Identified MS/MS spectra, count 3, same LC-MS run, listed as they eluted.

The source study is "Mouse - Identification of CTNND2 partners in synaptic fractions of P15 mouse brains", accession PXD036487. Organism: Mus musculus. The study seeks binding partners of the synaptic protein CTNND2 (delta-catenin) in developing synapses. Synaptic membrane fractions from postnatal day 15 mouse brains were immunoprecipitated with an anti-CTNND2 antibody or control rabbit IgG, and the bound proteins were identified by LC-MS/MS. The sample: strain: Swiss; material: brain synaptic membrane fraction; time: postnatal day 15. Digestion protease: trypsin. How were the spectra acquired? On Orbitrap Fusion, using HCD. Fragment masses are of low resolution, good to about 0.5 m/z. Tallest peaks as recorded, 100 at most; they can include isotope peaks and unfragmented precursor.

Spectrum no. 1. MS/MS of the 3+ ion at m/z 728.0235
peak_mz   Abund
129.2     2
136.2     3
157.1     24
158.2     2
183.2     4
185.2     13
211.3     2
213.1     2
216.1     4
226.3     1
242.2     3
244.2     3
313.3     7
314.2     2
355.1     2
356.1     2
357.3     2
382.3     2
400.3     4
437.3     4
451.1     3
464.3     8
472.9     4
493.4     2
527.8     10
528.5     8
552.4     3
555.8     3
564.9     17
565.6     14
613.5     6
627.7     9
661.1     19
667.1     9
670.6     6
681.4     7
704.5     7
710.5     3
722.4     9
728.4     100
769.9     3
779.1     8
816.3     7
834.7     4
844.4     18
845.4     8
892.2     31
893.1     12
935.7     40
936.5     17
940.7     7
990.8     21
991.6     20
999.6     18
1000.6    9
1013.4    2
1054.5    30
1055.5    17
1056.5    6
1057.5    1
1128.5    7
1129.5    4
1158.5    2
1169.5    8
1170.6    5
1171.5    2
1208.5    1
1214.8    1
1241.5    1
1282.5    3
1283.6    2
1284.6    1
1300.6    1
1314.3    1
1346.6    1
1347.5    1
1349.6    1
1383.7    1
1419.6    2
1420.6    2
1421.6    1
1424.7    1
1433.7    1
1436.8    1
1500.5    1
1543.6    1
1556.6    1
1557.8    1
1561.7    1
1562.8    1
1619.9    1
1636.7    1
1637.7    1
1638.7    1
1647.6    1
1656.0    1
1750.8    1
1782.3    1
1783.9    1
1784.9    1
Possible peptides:
1. ALQSPEHHIDPIYEDRVY [99%]
Modifications: none; Molecular formula: C98H144N26O31; Cleavages seen: 14 of 17; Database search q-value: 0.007; Species: Mus musculus; Residues the ladder does not order: P5-E6, R16-Y18
Peak assignments: 136.2 is imm. Y | 157.1 is a2 | 185.2 is b2 | 313.3 is b3 | 400.3 is b4 | 437.3 is y3 | 451.1 is b8 2+ | 527.8 is y8 2+ | 552.4 is y4 | 555.8 is b10-H2O 2+ | 564.9 is b10 2+ | 613.5 is b11 2+ | 667.1 is y16 3+ | 681.4 is y5 | 704.5 is y17 3+ | 710.5 is y11 2+ | 722.4 is precursor-H2O 3+ | 769.9 is y12-H2O 2+ | 779.1 is y12 2+ | 816.3 is b14 2+ | 844.4 is y6 | 845.4 is y6 13C | 892.2 is y14 2+ | 935.7 is y15 2+ | 990.8 is y16-H2O 2+ or y16-NH3 2+ | 999.6 is y16 2+ | 1013.4 is b9 | 1054.5 is y8 | 1055.5 is y8 13C | 1128.5 is b10 | 1129.5 is b10 13C | 1169.5 is y9 | 1170.6 is y9 13C | 1282.5 is y10 | 1283.6 is y10 13C | 1419.6 is y11 | 1420.6 is y11 13C

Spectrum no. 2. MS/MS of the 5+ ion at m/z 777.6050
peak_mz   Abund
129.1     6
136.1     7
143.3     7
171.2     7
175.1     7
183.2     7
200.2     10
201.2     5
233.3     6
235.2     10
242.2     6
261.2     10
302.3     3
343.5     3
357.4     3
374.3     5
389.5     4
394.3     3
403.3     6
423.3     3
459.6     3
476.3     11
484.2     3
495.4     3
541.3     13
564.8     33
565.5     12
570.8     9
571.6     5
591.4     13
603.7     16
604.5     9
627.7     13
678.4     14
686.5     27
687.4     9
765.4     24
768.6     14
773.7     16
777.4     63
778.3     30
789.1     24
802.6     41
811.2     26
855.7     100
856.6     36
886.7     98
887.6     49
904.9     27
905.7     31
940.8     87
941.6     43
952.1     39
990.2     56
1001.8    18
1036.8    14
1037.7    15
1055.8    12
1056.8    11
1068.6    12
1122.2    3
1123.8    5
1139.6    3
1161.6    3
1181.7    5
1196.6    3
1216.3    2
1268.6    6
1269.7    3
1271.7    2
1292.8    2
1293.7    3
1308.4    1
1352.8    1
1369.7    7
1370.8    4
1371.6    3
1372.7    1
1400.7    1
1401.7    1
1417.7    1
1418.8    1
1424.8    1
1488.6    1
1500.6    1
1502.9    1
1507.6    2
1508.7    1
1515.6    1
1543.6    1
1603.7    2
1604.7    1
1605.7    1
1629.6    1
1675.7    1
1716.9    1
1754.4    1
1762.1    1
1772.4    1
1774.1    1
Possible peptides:
1. TLRTVDPSDSRVPLTAVAVMPAPHTSITMASSDSTLR picked at isotope +3 [99%]
Modifications: none; Molecular formula: C164H278N48O56S2; Cleavages seen: 20 of 36; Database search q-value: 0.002; Species: Mus musculus; Residues the ladder does not order: T1-V5, P7-P13, L14-T15, P21-A22, P23-H24, T28-A30, T35-L36
Peak assignments: 175.1 is y1 | 389.5 is y3 | 476.3 is y4 | 571.6 is b5 | 591.4 is y5 | 627.7 is b18 3+ | 678.4 is y6 | 686.5 is b6 | 687.4 is b6 13C | 765.4 is y7 | 773.7 is precursor-H2O 5+ | 802.6 is y15 2+ | 855.7 is b16 2+ | 886.7 is y17 2+ | 904.9 is b17 2+ | 940.8 is b18 2+ | 952.1 is y18 2+ | 990.2 is b19 2+ | 1001.8 is y19 2+ | 1036.8 is y20 2+ | 1055.8 is b20 2+ | 1068.6 is y10 | 1122.2 is y22 2+ | 1139.6 is b22 2+ | 1181.7 is y11 | 1268.6 is y12 | 1269.7 is y12 13C | 1369.7 is y13 | 1370.8 is y13 13C | 1424.8 is b13 | 1603.7 is y15 | 1604.7 is y15 13C

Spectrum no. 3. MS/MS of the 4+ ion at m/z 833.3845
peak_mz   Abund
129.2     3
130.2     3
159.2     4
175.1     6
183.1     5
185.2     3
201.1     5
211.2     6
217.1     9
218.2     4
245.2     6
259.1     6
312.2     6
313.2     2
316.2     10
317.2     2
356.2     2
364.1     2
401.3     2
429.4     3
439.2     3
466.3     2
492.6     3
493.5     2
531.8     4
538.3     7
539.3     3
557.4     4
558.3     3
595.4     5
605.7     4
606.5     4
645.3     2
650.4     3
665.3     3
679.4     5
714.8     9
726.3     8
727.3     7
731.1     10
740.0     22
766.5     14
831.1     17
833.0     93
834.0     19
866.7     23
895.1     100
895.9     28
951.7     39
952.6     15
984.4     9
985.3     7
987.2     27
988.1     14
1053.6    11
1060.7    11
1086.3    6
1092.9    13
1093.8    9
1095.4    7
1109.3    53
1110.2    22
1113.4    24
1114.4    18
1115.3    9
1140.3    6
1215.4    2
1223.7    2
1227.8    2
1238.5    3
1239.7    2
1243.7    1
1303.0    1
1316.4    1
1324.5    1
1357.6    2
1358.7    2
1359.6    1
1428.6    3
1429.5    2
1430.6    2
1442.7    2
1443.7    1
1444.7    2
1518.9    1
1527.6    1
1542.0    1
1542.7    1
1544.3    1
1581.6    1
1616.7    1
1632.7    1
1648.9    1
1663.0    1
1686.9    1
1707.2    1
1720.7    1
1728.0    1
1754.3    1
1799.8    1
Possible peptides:
1. DHGEVGMEEEPFALGAEASNFQQEPIARDR picked at isotope +1 [98%]
Modifications: none; Molecular formula: C141H213N41O51S; Cleavages seen: 16 of 29; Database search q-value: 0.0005; Species: Mus musculus; Residues the ladder does not order: D1-E4, S19-P25, A27-D29
Peak assignments: 175.1 is y1 | 259.1 is y4 2+ | 316.2 is y5 2+ | 439.2 is b4 | 538.3 is b5 | 595.4 is b6 | 605.7 is b11 2+ | 679.4 is b12 2+ | 714.8 is b13 2+ | 726.3 is b7 | 731.1 is y12 2+ | 740.0 is y20 3+ | 766.5 is y13 2+ | 831.1 is y14 2+ | 866.7 is y15 2+ | 895.1 is y16 2+ | 951.7 is y17 2+ | 984.4 is b9 or y8 | 987.2 is y18 2+ | 1060.7 is y19 2+ | 1095.4 is b10-H2O | 1109.3 is y20 2+ | 1113.4 is b10 | 1114.4 is b10 13C | 1357.6 is b12 | 1358.7 is b12 13C | 1428.6 is b13 | 1429.5 is b13 13C